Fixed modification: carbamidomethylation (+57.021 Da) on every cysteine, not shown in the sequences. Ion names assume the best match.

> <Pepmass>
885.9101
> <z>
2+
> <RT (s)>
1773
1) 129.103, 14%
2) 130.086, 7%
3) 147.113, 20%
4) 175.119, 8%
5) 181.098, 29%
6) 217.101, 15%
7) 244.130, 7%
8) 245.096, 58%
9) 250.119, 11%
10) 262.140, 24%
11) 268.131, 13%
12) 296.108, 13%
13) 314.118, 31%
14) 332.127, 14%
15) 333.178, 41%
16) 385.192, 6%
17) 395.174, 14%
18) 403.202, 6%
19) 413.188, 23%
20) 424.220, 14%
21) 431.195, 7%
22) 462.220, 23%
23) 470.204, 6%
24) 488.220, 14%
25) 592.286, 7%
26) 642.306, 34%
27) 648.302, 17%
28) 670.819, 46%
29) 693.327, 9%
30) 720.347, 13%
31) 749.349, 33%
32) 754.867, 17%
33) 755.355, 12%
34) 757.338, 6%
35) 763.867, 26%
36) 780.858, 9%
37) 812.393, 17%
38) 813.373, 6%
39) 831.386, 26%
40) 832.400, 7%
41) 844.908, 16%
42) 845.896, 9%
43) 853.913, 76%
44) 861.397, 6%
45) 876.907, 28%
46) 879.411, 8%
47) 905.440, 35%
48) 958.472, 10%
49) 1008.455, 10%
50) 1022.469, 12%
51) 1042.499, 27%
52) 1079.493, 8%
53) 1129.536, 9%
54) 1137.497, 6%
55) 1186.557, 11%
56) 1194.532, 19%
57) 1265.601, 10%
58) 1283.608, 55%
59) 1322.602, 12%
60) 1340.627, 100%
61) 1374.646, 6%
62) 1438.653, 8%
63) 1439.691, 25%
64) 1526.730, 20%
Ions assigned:
y1 +K: 147.113
y2 +D: 262.140
y3 +A: 333.178
y4 +E: 462.220
y5 +W: 648.302
y6 +T: 749.349
y8 +GV: 905.440
y9 +H: 1042.499
y10 +S: 1129.536
y11 +G: 1186.557
y12 +P: 1283.608
y12++: 642.306
y13 +G: 1340.627
y13++: 670.819
y14 +V: 1439.691
y14++: 720.347
y15 +S: 1526.730
y15++: 763.867
y16++ +P: 812.393
b2 +M(ox)P: 245.096
b3 +S: 332.127
b4 +V: 431.195
b5 +G: 488.220
b11: 1022.469
b14 +TWE: 1438.653
b15++ +A: 755.355
y1-H2O: 129.103
y1-NH3: 130.086
y2-H2O: 244.130
y7-NH3: 831.386
y12-H2O: 1265.601
y13-H2O: 1322.602
y15-H2O++: 754.867
b2-CH4SO: 181.098
b3-CH4SO: 268.131
b3-H2O: 314.118
b4-H2O: 413.188
b5-CH4SO: 424.220
b5-H2O: 470.204
b11-CH4SO: 958.472
b14-CH4SO: 1374.646
a2: 217.101
a4: 403.202
prec-CH4SO++: 853.913
prec-H2O++: 876.907
Rank 1: M(ox)PSVGPGSHGVTWEADK [0.99]
PTMs: oxidation on M1
Theoretical neutral mass: 1769.8043 Da
Mass error: +0.8 ppm
Share of listed intensity explained: 85%
Cleavages seen: 15 of 16
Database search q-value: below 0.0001
Order not shown by the fragments: G10-V11

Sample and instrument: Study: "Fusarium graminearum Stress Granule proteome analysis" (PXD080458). Taxonomy: Fusarium graminearum. Sample details: extract: stress granule-enriched fraction. Digestion was done with trypsin. Spectrometer: Q Exactive.